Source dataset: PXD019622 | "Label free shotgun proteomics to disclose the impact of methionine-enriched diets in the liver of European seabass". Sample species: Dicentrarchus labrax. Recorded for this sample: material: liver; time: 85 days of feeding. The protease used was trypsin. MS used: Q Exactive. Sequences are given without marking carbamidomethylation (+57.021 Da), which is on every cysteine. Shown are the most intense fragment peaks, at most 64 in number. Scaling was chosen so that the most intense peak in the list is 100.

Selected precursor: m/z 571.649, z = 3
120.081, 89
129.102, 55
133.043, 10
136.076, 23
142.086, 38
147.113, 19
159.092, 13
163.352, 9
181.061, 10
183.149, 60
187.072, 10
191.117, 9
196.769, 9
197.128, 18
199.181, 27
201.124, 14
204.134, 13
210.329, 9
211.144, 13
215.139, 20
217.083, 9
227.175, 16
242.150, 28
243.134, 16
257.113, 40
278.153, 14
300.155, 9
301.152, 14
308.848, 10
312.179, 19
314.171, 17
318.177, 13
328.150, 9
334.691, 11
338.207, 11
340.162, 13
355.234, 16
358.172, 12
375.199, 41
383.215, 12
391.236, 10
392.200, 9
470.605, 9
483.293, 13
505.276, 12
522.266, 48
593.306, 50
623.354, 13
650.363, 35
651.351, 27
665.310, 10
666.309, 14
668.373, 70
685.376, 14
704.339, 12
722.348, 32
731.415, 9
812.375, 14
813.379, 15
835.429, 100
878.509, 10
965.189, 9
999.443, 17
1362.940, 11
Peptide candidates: {"QLLQANPILEAFGNGK": "99%"}
Calculated mass: 1711.9257 Da
Explained intensity: 65%
Cleavages seen: 12 of 15
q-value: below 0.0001
Source protein: Myosin-9 (LOC127357124, A0A8C4IEE6)
Organism: Dicentrarchus labrax
Neutral mass: 1711.925 Da
Order taken from the database: Q1-L2, A5-N6, P7-I8
Fragment assignments: 147.113 = y1, 204.134 = y2, 318.177 = y3, 375.199 = y4, 522.266 = y5, 593.306 = y6, 722.348 = y7, 835.429 = y8, 242.150 = b2, 355.234 = b3, 483.293 = b4, 668.373 = b6, 878.509 = b8, 129.102 = y1-18, 301.152 = y3-17, 358.172 = y4-17, 704.339 = y7-18, 338.207 = b3-17, 650.363 = b6-18, 651.351 = b6-17, 183.149 = int PI-28, 199.181 = int LL-28, 211.144 = int PI, 215.139 = int LE-28, 227.175 = int LL, 243.134 = int LE, 314.171 = int LEA, 120.081 = Imm-F